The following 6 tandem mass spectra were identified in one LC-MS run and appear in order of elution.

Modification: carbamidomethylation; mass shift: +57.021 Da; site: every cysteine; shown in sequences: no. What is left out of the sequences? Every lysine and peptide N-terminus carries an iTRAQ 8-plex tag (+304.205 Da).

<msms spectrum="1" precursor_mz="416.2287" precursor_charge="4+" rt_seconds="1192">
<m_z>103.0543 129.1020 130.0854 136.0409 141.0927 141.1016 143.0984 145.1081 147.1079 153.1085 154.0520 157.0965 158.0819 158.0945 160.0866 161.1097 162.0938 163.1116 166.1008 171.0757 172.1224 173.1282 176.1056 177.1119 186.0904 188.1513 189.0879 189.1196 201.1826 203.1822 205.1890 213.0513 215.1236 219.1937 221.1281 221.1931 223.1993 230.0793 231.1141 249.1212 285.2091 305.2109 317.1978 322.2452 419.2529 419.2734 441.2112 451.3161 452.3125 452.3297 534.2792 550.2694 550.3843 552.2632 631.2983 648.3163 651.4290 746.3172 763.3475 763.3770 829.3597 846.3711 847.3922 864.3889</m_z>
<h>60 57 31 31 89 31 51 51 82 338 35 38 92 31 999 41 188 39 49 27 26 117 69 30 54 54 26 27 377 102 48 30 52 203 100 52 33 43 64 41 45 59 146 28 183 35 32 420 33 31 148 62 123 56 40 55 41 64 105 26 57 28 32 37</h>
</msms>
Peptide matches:
1. NDNDTFTVK, probability 0.99
Cleavages seen: 8 of 8
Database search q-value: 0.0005
Fragment ions: 451.3161 = y1 | 419.2529 = b1 | 534.2792 = b2 | 550.3843 = y2 | 763.3475 = b4 | 746.3172 = b4-NH3 | 305.2109 = tag ion | 648.3163 = b3 | 651.4290 = y3 | 631.2983 = b3-NH3 | 864.3889 = b5

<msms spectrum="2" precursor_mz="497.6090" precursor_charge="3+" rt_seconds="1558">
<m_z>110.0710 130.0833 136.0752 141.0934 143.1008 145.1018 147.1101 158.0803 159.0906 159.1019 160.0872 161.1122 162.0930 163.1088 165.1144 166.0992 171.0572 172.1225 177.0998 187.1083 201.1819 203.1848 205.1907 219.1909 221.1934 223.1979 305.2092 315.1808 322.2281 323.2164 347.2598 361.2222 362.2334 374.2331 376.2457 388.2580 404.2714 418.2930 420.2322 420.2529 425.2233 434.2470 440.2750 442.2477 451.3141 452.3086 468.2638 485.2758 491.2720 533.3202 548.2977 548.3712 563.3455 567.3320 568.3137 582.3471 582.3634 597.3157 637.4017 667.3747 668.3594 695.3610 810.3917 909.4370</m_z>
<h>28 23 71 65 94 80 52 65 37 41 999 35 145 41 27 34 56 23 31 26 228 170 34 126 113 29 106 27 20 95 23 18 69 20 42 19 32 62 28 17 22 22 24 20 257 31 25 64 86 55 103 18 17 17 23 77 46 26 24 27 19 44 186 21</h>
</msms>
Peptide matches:
1. GEGFDVMK, probability 0.99
Cleavages seen: 7 of 7
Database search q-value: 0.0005
Fragment ions: 451.3141 = y1 | 810.3917 = b5 | 305.2092 = tag ion | 548.2977 = b3 | 491.2720 = b2 | 362.2334 = b1 | 582.3634 = y2 | 695.3610 = b4 | 315.1808 = y5^3 | 667.3747 = a4

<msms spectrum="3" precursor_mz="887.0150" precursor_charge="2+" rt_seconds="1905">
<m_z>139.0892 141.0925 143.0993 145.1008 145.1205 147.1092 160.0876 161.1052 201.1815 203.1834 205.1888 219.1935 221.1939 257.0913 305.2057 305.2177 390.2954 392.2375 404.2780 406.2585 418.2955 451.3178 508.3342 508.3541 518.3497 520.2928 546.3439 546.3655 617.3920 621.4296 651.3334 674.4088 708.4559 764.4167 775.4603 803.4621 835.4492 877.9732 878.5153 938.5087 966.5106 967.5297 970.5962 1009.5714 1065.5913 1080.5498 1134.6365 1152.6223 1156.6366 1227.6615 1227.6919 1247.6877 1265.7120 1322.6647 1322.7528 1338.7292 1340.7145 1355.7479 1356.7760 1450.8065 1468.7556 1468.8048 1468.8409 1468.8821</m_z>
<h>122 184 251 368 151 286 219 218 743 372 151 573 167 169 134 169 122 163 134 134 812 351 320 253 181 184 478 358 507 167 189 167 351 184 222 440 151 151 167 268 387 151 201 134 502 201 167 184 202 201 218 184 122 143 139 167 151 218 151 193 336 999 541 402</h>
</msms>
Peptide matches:
1. LQAGEYVSLGK, probability 0.99
Cleavages seen: 10 of 10
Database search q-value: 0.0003
Fragment ions: 418.2955 = b1 | 617.3920 = b3 | 1065.5913 = b7 | 803.4621 = b5 | 966.5106 = b6 | 546.3655 = b2 | 451.3178 = y1 | 708.4559 = y4 | 508.3342 = y2 | 775.4603 = a5 | 1227.6919 = y9 | 1355.7479 = y10 | 1156.6366 = y8 | 970.5962 = y6 | 1152.6223 = b8 | 1247.6877 = b9-H2O | 621.4296 = y3 | 674.4088 = b4 | 878.5153 = precursor-NH3^2 | 1338.7292 = y10-NH3 | 390.2954 = a1 | 1265.7120 = b9

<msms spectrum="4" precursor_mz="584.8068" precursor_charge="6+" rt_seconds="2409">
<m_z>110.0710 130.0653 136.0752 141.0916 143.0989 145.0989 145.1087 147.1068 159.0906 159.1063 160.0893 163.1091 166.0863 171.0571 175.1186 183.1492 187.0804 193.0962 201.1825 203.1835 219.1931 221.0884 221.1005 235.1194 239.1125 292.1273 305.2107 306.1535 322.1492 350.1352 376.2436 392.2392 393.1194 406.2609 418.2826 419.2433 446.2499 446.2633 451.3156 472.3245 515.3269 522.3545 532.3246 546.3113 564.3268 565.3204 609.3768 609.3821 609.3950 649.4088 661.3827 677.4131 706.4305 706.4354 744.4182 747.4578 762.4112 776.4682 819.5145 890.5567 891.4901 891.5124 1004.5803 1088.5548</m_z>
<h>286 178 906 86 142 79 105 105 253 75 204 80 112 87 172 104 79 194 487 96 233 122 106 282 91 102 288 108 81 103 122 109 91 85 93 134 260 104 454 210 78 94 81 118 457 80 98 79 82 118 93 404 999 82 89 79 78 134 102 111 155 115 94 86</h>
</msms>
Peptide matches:
1. TTGIVM(+15.99)DSGDGVTHTVPIYEGYALPHAILR, probability 0.90
Cleavages seen: 9 of 29
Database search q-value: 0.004
Fragment ions: 136.0752 = Y immonium | 564.3268 = b3 | 677.4131 = b4 | 305.2107 = tag ion | 110.0710 = H immonium | 472.3245 = y4 | 175.1186 = y1 | 890.5567 = y8 | 306.1535 = int. PHA | 350.1352 = int. YEG | 292.1273 = int. GYA | 819.5145 = y7 | 406.2609 = b1 | 706.4354 = y6 | 532.3246 = int. PHAIL | 609.3821 = y5

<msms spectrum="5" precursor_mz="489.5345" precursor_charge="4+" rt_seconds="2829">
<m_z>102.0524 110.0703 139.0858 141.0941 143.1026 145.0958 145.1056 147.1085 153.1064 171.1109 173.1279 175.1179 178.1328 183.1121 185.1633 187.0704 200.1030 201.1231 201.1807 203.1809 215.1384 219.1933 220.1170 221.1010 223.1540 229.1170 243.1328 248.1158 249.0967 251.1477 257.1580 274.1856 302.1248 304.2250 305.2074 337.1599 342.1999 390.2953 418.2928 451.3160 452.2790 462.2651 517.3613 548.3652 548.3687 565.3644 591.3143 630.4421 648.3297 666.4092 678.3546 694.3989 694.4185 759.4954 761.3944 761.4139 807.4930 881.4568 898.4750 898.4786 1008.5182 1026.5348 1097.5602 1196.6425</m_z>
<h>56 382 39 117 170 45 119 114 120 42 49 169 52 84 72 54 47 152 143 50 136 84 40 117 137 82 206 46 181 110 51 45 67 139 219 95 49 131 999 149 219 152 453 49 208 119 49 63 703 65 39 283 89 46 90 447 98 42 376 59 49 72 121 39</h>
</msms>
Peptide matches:
1. LVLEVAQHLGESTVR, probability 0.99
Cleavages seen: 13 of 14
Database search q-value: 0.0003
Fragment ions: 418.2928 = b1 | 648.3297 = y6 | 517.3613 = b2 | 761.4139 = y7 | 110.0703 = H immonium | 898.4750 = y8 | 243.1328 = int. LE | 175.1179 = y1 | 201.1231 = int. TV | 462.2651 = y4 | 223.1540 = int. HL-CO | 215.1384 = int. LE-CO | 390.2953 = a1 | 1097.5602 = y10 | 251.1477 = int. HL | 337.1599 = int. AQH | 183.1121 = int. TV-H2O | 229.1170 = int. EV | 1026.5348 = y9 | 630.4421 = b3 | 187.0704 = int. GE | 257.1580 = y2-NH3 | 173.1279 = int. TV-CO | 1008.5182 = y9-H2O | 342.1999 = int. VLE | 591.3143 = y5 | 200.1030 = int. AQ | 759.4954 = b4 | 274.1856 = y2 | 171.1109 = int. VA | 881.4568 = y8-NH3 | 1196.6425 = y11

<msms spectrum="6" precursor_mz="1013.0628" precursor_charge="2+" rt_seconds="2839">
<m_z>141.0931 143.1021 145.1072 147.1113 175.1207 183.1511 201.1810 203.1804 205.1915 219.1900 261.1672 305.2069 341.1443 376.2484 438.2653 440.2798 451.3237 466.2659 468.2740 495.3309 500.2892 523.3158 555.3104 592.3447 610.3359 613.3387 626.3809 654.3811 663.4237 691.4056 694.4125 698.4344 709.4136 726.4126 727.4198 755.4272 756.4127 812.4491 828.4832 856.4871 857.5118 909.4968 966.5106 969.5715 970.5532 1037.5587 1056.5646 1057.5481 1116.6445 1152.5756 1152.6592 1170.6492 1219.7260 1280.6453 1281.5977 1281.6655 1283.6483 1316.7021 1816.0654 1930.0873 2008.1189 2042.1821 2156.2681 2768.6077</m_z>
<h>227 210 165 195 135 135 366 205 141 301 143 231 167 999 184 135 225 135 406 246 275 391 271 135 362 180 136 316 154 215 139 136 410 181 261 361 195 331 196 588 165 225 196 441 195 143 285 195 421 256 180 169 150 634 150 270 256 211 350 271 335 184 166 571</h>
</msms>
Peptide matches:
1. AFSVFLFNTENK, probability 0.99
Cleavages seen: 8 of 11
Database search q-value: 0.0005
Fragment ions: 376.2484 = b1 | 856.4871 = b5 | 969.5715 = b6 | 1116.6445 = b7 | 709.4136 = b4 | 523.3158 = b2 | 1056.5646 = y6 | 495.3309 = a2 | 451.3237 = y1 | 909.4968 = y5 | 691.4056 = b4-H2O | 1316.7021 = y8 | 694.4125 = y3 | 592.3447 = b3-H2O

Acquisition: Organism(s): Mus musculus. Recorded for this sample: material: cultured fibroblast cells; time: 24 h treatment; medium: DMEM with 10% fetal bovine serum; mixed in run: normal NIH-3T3 and Ras-transformed NIH-3T3 cells treated with vehicle (DMSO), geldanamycin, PU-H71 or pochoxime A. The proteins underwent trypsin digestion. Recorded on TripleTOF 5600.